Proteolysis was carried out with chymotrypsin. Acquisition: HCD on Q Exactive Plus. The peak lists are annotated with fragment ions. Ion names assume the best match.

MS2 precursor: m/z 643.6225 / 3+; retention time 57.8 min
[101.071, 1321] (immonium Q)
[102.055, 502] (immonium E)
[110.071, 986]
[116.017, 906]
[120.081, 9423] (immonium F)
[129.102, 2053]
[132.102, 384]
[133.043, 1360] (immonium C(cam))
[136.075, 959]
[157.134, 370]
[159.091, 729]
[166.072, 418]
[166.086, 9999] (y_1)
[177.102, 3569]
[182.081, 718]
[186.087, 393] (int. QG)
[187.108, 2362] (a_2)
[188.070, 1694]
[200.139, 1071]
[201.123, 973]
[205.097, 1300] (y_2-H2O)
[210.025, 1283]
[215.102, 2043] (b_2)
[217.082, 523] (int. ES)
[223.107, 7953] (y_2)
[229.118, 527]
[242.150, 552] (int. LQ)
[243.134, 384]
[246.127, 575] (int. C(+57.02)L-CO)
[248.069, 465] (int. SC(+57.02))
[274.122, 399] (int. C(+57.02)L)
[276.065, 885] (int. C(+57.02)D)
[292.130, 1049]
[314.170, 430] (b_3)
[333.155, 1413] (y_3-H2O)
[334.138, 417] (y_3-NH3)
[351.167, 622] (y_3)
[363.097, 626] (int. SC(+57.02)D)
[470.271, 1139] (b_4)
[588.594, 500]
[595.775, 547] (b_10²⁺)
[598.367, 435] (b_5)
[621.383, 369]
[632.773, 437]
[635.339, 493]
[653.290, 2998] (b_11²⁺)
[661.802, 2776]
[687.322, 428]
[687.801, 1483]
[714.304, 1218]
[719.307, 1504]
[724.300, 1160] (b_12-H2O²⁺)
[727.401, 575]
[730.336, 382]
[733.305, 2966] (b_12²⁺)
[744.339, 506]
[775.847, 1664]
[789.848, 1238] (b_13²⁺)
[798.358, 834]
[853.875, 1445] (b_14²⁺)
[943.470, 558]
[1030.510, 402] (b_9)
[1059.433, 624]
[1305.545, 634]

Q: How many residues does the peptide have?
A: Its length is 16 residues.

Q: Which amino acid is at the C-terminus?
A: Phenylalanine (F).

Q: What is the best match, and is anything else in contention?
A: DVVRKESESC(+57.02)DC(+57.02)LQGF
Match probability: 0.99
Other candidates: -

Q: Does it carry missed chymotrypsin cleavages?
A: Yes; the enzyme missed 1, after L13.

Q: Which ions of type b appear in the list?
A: b2, b3, b4, b5, b9, b10, b11, b12, b13 and b14.

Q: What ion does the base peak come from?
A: Assignment for m/z 166.086: y_1, i.e. the last residue (F), charge 1+.

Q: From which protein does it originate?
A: Tubulin beta-2A chain (TUBB2A, Q13885), residues 118 to 133 (other genes whose proteins hold it: 1).